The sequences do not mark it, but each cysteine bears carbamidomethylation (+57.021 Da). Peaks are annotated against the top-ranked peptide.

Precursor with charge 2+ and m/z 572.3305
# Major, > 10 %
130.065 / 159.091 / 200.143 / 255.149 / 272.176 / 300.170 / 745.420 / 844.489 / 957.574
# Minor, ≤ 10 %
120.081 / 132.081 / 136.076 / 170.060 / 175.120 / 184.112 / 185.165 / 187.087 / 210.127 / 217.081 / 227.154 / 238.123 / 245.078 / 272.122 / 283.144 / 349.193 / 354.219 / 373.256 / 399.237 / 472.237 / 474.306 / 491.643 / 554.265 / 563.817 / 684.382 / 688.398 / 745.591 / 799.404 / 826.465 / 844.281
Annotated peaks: 844.489 = y8; 272.176 = a2; 745.420 = y7; 159.091 = W immonium; 957.574 = y9; 300.170 = b2; 563.817 = p-NH3++; 175.120 = y1; 474.306 = y4; 688.398 = y6; 373.256 = y3; 272.122 = internal-VGD; 399.237 = b3
Peptide call: WLVGDVTVVR (99%)
Modifications: none | Elemental formula: C53H86N14O14 | Bonds covered: 7 of 9 | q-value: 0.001 | Protein match: LTD domain-containing protein (RvY_07809-1, A0A1D1V654) | Location: 548-557 | Precursor neutral mass: 1142.646 Da | Order taken from the database: D5-V6

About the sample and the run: Organisms in this study: Ramazzottius varieornatus and Hypsibius exemplaris. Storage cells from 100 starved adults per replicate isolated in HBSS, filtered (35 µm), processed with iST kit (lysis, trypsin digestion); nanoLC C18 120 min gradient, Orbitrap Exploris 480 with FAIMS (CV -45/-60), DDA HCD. Recorded for this sample: material: storage cells; treatment: starved 48 h. Cleavage enzyme: trypsin. The measurements used Orbitrap Exploris 480 as the mass spectrometer and HCD for fragmentation.